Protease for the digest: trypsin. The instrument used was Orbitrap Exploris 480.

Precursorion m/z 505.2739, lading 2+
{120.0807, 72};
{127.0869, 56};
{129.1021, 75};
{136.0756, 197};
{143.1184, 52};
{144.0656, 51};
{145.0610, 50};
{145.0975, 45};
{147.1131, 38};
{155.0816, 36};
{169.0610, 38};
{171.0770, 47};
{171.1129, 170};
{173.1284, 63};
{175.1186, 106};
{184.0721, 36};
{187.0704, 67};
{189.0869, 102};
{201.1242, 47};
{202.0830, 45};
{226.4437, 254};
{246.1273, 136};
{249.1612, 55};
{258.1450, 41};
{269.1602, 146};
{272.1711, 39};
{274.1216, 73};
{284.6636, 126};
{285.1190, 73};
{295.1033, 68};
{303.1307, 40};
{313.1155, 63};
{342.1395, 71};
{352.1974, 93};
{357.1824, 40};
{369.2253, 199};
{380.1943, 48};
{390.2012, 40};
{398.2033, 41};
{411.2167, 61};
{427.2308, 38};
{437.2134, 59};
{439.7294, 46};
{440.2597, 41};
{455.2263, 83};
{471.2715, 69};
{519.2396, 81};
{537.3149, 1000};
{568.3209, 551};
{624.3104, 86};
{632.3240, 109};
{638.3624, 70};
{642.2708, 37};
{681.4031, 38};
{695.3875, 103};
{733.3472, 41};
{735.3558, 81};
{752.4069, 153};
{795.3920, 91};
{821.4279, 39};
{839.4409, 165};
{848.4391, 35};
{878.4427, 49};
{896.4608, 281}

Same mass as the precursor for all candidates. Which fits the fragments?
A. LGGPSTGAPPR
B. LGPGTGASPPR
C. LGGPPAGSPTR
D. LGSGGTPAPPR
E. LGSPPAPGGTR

Which one? D, LGSGGTPAPPR. The matched b and y ions number 7 for A, 6 for B, 4 for C, 13 for D and 6 for E.

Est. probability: 99%
Fragment annotation: 143.1184 (a2); 145.0610 (internal GS); 171.1129 (b2); 175.1186 (y1); 184.0721 (internal GSG-H2O); 202.0830 (internal GSG); 258.1450 (b3); 269.1602 (y5^2); 272.1711 (y2); 303.1307 (internal SGGT); 352.1974 (y3-NH3); 369.2253 (y3); 411.2167 (y9-H2O^2); 439.7294 (y10-H2O^2); 440.2597 (y4); 455.2263 (b6-H2O); 537.3149 (y5); 638.3624 (y6); 695.3875 (y7); 752.4069 (y8); 821.4279 (y9-H2O); 839.4409 (y9); 878.4427 (y10-H2O); 896.4608 (y10)